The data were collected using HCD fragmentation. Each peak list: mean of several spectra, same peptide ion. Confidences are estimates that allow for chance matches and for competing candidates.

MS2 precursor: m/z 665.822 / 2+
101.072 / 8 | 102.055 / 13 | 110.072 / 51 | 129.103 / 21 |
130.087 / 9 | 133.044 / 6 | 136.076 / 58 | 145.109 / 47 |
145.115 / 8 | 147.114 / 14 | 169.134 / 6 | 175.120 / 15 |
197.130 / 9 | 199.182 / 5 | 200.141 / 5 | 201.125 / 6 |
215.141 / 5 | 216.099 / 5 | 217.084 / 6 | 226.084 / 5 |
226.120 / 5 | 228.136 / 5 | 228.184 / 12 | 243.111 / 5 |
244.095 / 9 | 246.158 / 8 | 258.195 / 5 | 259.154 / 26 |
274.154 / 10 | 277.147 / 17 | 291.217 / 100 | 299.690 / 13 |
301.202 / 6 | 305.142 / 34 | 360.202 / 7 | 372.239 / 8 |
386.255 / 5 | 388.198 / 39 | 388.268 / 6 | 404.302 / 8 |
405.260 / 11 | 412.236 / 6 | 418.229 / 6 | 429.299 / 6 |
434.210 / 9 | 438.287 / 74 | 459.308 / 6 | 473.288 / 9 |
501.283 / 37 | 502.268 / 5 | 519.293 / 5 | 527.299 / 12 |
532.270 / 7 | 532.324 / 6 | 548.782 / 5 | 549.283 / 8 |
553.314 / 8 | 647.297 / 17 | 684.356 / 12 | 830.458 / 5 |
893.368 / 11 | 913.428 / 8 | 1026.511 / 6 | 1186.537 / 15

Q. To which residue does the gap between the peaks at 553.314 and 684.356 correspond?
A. Gap 131.042: methionine (M), residue mass 131.040.

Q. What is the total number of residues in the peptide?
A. Residue count: 8.

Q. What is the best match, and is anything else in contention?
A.
1) (itraq4)-C(cam)INDMDFK(itraq4): 99%

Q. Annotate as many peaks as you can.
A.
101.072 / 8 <n/a> | 102.055 / 13 <n/a> | 110.072 / 51 <n/a> | 129.103 / 21 <n/a> |
130.087 / 9 <n/a> | 133.044 / 6 <immonium C(cam)> | 136.076 / 58 <n/a> | 145.109 / 47 <intact tag> |
145.115 / 8 <n/a> | 147.114 / 14 <n/a> | 169.134 / 6 <n/a> | 175.120 / 15 <n/a> |
197.130 / 9 <n/a> | 199.182 / 5 <n/a> | 200.141 / 5 <n/a> | 201.125 / 6 <n/a> |
215.141 / 5 <n/a> | 216.099 / 5 <n/a> | 217.084 / 6 <n/a> | 226.084 / 5 <n/a> |
226.120 / 5 <n/a> | 228.136 / 5 <n/a> | 228.184 / 12 <n/a> | 243.111 / 5 <n/a> |
244.095 / 9 <n/a> | 246.158 / 8 <n/a> | 258.195 / 5 <n/a> | 259.154 / 26 <n/a> |
274.154 / 10 <n/a> | 277.147 / 17 <a1> | 291.217 / 100 <y1> | 299.690 / 13 <n/a> |
301.202 / 6 <n/a> | 305.142 / 34 <b1> | 360.202 / 7 <n/a> | 372.239 / 8 <n/a> |
386.255 / 5 <n/a> | 388.198 / 39 <n/a> | 388.268 / 6 <n/a> | 404.302 / 8 <n/a> |
405.260 / 11 <n/a> | 412.236 / 6 <n/a> | 418.229 / 6 <b2> | 429.299 / 6 <n/a> |
434.210 / 9 <n/a> | 438.287 / 74 <y2> | 459.308 / 6 <n/a> | 473.288 / 9 <n/a> |
501.283 / 37 <n/a> | 502.268 / 5 <n/a> | 519.293 / 5 <n/a> | 527.299 / 12 <n/a> |
532.270 / 7 <b3> | 532.324 / 6 <n/a> | 548.782 / 5 <n/a> | 549.283 / 8 <n/a> |
553.314 / 8 <y3> | 647.297 / 17 <b4> | 684.356 / 12 <y4> | 830.458 / 5 <n/a> |
893.368 / 11 <b6> | 913.428 / 8 <y6> | 1026.511 / 6 <y7> | 1186.537 / 15 <n/a>

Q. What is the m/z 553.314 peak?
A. m/z 553.314 is identified as y3, representing the last 3 residues (DFK), charge 1+.

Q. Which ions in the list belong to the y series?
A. y1, y2, y3, y4, y6 and y7.